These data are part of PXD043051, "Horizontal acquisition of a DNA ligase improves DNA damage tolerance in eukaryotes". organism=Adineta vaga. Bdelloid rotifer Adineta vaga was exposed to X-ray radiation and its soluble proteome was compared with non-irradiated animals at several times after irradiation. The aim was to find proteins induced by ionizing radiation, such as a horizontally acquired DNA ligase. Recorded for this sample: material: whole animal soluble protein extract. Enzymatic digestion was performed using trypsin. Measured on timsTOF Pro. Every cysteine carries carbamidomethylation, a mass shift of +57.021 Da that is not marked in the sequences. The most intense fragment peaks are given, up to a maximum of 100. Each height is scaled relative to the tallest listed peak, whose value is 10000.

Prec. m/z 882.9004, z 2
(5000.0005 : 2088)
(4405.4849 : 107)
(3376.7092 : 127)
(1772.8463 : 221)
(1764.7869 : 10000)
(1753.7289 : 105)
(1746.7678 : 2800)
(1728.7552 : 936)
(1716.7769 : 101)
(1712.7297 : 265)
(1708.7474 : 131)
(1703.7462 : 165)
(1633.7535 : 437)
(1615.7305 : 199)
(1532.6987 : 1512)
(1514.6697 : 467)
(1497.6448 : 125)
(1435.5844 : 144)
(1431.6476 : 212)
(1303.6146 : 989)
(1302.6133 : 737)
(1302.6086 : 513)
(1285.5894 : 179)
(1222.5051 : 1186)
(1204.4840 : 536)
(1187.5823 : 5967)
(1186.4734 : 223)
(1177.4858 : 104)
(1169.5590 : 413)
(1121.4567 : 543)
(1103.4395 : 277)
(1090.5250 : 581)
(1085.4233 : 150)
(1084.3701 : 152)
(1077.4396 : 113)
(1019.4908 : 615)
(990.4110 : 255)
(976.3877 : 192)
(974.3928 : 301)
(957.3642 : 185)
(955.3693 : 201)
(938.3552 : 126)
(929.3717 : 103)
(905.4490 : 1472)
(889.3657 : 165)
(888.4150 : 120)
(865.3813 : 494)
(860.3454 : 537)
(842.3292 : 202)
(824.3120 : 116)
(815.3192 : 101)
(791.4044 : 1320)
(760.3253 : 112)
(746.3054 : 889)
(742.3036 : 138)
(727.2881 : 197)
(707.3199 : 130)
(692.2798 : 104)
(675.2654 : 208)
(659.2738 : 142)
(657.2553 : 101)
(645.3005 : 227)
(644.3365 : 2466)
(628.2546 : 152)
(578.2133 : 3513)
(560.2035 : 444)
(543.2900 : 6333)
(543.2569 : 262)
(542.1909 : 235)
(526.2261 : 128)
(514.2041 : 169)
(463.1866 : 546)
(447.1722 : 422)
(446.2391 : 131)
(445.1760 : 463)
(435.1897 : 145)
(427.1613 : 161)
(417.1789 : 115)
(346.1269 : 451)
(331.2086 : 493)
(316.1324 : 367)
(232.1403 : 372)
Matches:
#1 MTTEDPANNFTPDVGR: confident
Mods: none; Calculated mass: 1763.7785 Da; Observed mass: 1763.786 Da
Identified fragments: 1764.7869 (precursor+), 543.2900 (y5+), 1187.5823 (y11+), 578.2133 (b5+), 644.3365 (y6+), 1532.6987 (y14+), 905.4490 (y8+), 791.4044 (y7+), 1222.5051 (b11+), 746.3054 (b7+), 1019.4908 (y9+), 1090.5250 (y10+), 463.1866 (b4+), 1121.4567 (b10+), 860.3454 (b8+), 1204.4840 (b11-H2O+), 1302.6086 (y12+), 331.2086 (y3+), 445.1760 (b4-H2O+), 346.1269 (int. TED), 560.2035 (b5-H2O+), 1633.7535 (y15+), 447.1722 (int. TTED), 232.1403 (y2+), 316.1324 (b3-H2O+), 974.3928 (b9+), 1103.4395 (b10-H2O+), 645.3005 (int. PANNFT), 1431.6476 (y13+), 675.2654 (b6+), 842.3292 (b8-H2O+), 1615.7305 (y15-H2O+), 957.3642 (b9-NH3+), 1285.5894 (y12-NH3+), 435.1897 (a4+), 446.2391 (y4+), 707.3199 (y13-H2O++), 888.4150 (y8-NH3+), 657.2553 (b6-H2O+)